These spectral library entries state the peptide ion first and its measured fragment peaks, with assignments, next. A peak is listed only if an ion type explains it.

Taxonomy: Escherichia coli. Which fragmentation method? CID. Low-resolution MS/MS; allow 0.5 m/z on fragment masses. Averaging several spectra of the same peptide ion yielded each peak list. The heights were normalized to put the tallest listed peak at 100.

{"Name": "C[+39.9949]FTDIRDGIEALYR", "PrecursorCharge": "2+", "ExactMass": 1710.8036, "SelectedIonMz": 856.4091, "data": [[522.30, 8, "y4"], [523.40, 2, "y4 iso1"], [546.90, 2, "y9^2"], [603.50, 100, "y10^2"], [821.30, 15, "y7"], [822.40, 5, "y7 iso1"], [891.20, 9, "b7"], [892.20, 3, "b7 iso1"], [936.30, 5, "y8"], [937.30, 2, "y8 iso1"], [1190.30, 6, "b10"], [1191.30, 3, "b10 iso1"], [1374.40, 2, "b12"], [1375.40, 1, "b12 iso1"], [1537.30, 2, "b13"], [1538.40, 1, "b13 iso1"]]}
Match probability: 99%

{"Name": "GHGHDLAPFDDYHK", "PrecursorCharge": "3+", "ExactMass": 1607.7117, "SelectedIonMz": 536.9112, "data": [[344.90, 36, "b7^2"], [447.20, 4, "y3"], [452.20, 15, "y7-H2O^2"], [461.10, 100, "y7^2"], [496.80, 18, "y8^2"], [504.10, 6, "b5"], [617.30, 5, "b6"], [677.20, 5, "y5"], [678.20, 3, "y5 iso1"], [688.20, 56, "b7"], [689.30, 16, "b7 iso1"], [708.00, 12, "y12^2"], [824.30, 6, "y6"], [921.50, 21, "y7"], [922.50, 10, "y7 iso1"]]}
Match probability: 99%

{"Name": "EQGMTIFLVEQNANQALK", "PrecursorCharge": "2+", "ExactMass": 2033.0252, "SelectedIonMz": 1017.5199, "data": [[529.20, 11, "b5-H2O"], [573.20, 10, "y5"], [642.30, 19, "b6-H2O"], [644.30, 13, "y6"], [758.50, 45, "y7"], [759.40, 19, "y7 iso1"], [789.40, 36, "b7-H2O"], [869.40, 29, "y8-NH3"], [870.40, 21, "y8-NH3 iso1"], [886.50, 48, "y8"], [887.50, 26, "y8 iso1"], [920.50, 10, "b8"], [1097.40, 8, "y10-NH3"], [1114.50, 100, "y10"], [1115.50, 65, "y10 iso1"], [1130.50, 8, "b10-H2O"], [1148.50, 11, "b10"], [1210.50, 10, "y11-NH3"], [1227.50, 55, "y11"], [1228.60, 44, "y11 iso1"], [1276.40, 10, "b11"], [1357.60, 14, "y12-NH3"], [1358.60, 13, "y12-NH3 iso1"], [1374.60, 95, "y12"], [1375.60, 82, "y12 iso1"], [1461.40, 10, "b13"], [1487.70, 11, "y13"], [1488.80, 9, "y13 iso1"], [1575.60, 8, "b14"], [1588.70, 9, "y14"], [1686.70, 8, "b15-NH3"], [1703.70, 8, "b15"], [1704.80, 8, "b15 iso1"], [1774.70, 7, "b16"], [1887.90, 15, "b17"], [1889.00, 12, "b17 iso1"]]}
Match probability: 99%

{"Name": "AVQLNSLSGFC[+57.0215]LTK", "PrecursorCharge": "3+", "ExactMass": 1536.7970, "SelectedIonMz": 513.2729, "data": [[171.20, 11, "b2"], [248.10, 8, "y2"], [363.50, 28, "b7^2 or y6^2"], [407.00, 59, "y7^2 or b8^2"], [521.20, 14, "y4"], [595.20, 64, "b6-H2O"], [613.00, 61, "b6"], [668.30, 22, "y5"], [726.10, 42, "b7"], [794.30, 6, "y7-H2O"], [812.40, 100, "y7"]]}
Match probability: 99%